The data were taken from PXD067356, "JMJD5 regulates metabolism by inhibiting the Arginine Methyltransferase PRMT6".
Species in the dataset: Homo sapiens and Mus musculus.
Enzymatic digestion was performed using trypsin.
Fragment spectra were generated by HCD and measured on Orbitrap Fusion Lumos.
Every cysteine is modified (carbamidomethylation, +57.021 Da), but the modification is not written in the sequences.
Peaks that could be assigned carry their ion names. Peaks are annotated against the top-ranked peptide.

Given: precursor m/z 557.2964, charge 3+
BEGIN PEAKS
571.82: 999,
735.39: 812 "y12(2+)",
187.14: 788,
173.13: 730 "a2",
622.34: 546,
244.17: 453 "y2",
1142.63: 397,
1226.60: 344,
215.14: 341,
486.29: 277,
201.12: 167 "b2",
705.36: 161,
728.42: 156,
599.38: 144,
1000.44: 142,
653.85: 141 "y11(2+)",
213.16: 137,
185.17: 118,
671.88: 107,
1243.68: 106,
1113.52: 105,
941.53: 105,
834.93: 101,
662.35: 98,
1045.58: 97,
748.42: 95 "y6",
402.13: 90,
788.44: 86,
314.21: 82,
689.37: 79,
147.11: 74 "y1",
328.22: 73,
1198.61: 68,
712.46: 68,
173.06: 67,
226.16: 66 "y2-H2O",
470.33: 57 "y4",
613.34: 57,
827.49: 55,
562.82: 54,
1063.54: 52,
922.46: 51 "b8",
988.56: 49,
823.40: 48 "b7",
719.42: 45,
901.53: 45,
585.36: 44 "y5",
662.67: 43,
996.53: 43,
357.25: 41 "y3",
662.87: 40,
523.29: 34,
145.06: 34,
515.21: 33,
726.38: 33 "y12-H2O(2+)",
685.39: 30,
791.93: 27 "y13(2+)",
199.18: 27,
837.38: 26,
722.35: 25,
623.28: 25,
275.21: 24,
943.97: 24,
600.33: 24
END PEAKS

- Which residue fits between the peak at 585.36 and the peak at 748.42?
  The interval measures 163.06 and matches tyrosine (Y), residue mass 163.06.

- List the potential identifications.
  SLYSRESVYDLLPK (0.99)
Likely also present: TLIVTPGSLVNNWKK/3 at m/z 557.33, with 215.14 b2 | 275.21 y2 | 328.22 b3 | 689.37 y5 | 788.44 y6 | 901.53 y7 | 988.56 y8 | 1045.58 y9 | 1142.63 y10 | 1243.68 y11